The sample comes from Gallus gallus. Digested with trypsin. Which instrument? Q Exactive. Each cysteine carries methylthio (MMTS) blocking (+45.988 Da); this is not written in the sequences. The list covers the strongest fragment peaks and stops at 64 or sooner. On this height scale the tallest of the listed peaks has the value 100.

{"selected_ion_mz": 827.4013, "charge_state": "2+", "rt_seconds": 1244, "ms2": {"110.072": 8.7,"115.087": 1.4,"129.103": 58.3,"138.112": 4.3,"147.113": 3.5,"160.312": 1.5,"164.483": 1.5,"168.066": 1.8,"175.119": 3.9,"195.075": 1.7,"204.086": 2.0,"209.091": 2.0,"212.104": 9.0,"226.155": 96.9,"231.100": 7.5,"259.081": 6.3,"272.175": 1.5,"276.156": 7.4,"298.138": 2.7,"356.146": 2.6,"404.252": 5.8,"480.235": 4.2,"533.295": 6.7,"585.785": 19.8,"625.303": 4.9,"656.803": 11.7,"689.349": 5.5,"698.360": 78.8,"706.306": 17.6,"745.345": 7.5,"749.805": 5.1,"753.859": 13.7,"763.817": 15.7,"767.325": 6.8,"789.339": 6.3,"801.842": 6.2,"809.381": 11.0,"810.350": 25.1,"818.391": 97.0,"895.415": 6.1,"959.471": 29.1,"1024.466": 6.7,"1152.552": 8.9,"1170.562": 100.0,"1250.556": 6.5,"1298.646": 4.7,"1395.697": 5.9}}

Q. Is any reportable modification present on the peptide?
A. Negative.

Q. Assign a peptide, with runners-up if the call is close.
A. EEPKPNPAEEEKEK, firm

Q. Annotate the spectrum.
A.
- 129.103: y1-H2O
- 147.113: y1
- 212.104: internal PN
- 226.155: internal PK
- 231.100: a2
- 276.156: y2
- 298.138: internal PAE
- 356.146: b3
- 404.252: y3
- 480.235: y8 2+
- 533.295: y4
- 585.785: y10 2+
- 689.349: y12-H2O 2+
- 698.360: y12 2+
- 745.345: b13-H2O 2+
- 818.391: p-H2O 2+
- 959.471: y8
- 1152.552: y10-H2O
- 1170.562: y10
- 1250.556: b11
- 1298.646: y11
- 1395.697: y12